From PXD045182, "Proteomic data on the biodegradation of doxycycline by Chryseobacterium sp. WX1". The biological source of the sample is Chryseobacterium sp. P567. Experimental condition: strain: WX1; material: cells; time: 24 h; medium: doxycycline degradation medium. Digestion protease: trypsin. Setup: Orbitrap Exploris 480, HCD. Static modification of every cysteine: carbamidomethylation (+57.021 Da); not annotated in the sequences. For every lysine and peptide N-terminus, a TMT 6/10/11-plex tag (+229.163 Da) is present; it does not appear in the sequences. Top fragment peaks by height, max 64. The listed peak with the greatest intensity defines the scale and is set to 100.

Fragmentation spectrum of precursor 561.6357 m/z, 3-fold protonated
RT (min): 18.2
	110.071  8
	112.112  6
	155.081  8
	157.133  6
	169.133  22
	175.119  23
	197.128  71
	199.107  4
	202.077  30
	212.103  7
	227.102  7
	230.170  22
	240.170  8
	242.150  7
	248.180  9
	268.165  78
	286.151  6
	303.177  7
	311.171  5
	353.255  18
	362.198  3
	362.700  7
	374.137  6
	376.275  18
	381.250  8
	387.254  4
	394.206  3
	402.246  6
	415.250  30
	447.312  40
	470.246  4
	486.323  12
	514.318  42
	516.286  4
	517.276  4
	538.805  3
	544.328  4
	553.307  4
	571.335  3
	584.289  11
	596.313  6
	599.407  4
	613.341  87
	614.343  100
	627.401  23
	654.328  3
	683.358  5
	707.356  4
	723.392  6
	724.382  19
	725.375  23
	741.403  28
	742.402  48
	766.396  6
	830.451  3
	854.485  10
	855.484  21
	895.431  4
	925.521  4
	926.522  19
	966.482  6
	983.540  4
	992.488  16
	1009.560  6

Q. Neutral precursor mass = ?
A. 1681.885 Da = 3 × (m/z − 1.00728).

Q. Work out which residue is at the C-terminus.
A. R, that is, arginine.

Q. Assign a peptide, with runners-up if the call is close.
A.
* GQVLPEM[Oxidation]VNTGHR (prob. 90%)

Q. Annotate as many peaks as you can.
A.
m/z 175.119: y1
m/z 470.246: y4
m/z 584.289: y5
m/z 683.358: y6
m/z 415.250: b2
m/z 514.318: b3
m/z 627.401: b4
m/z 766.396: y7-CH4SO
m/z 895.431: y8-CH4SO
m/z 992.488: y9-CH4SO
m/z 387.254: a2
m/z 486.323: a3
m/z 599.407: a4
m/z 110.071: imm H
m/z 230.170: cleaved tag